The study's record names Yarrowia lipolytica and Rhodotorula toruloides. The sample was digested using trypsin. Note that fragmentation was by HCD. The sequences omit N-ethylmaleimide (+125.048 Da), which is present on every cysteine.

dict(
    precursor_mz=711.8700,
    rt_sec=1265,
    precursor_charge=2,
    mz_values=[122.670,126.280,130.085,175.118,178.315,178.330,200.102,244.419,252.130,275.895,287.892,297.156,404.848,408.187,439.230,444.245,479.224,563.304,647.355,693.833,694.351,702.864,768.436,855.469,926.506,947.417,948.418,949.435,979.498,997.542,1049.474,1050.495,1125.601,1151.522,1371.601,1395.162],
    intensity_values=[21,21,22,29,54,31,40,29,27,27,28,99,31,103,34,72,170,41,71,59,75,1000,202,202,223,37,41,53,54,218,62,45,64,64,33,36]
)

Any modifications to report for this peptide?
None to report.

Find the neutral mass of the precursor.
Computed: 1421.725 Da. Method: (m/z − 1.00728) × 2.

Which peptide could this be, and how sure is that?
EPAQAASPARPAEK, very strong

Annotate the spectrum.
[(130.085, "y1-NH3"), (200.102, "int. AQ"), (297.156, "int. PAQ"), (408.187, "b4-H2O"), (439.230, "int. PAQAA"), (444.245, "y4"), (479.224, "b5-H2O"), (563.304, "y11++"), (647.355, "y13++"), (702.864, "p-H2O++"), (768.436, "y7"), (855.469, "y8"), (926.506, "y9"), (979.498, "b10"), (997.542, "y10"), (1125.601, "y11")]

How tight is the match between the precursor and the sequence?
theoretical_mz=711.8704; error=-0.6 ppm.

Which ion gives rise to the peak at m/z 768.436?
The identity of the m/z 768.436 peak is y7: the last 7 residues (PARPAEK), charge 1+.